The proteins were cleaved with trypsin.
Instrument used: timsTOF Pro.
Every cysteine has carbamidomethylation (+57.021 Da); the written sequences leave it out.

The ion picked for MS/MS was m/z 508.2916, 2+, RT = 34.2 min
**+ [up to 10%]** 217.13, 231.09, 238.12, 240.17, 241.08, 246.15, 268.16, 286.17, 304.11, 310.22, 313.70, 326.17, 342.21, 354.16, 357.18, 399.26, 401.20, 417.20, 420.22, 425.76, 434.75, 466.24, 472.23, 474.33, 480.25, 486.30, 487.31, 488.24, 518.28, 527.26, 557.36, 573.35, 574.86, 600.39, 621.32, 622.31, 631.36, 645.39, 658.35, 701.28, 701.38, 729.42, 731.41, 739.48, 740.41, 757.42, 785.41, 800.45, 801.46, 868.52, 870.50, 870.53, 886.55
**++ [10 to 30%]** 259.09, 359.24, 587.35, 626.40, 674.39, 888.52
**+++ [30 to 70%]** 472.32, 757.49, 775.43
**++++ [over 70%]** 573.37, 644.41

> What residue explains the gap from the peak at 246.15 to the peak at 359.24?
Delta = 113.09; match: leucine or isoleucine (L/I) (residue mass 113.08).

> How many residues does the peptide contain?
9 residues long.

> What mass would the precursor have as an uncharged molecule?
The m/z less the proton mass (1.00728), all multiplied by 2, is 1014.569 Da.

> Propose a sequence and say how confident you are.
EEIATLIAR
Estimated probability: 99%

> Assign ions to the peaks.
644.41: y6 | 573.37: y5 | 757.49: y7 | 472.32: y4 | 259.09: b2 | 359.24: y3 | 626.40: y6-H2O | 231.09: a2 | 268.16: int(IAT-H2O) | 354.16: b3-H2O | 241.08: b2-H2O | 342.21: y3-NH3 | 868.52: y8-H2O | 286.17: int(IAT) | 399.26: int(IATL) | 246.15: y2 | 739.48: y7-H2O | 313.70: y6-H2O 2+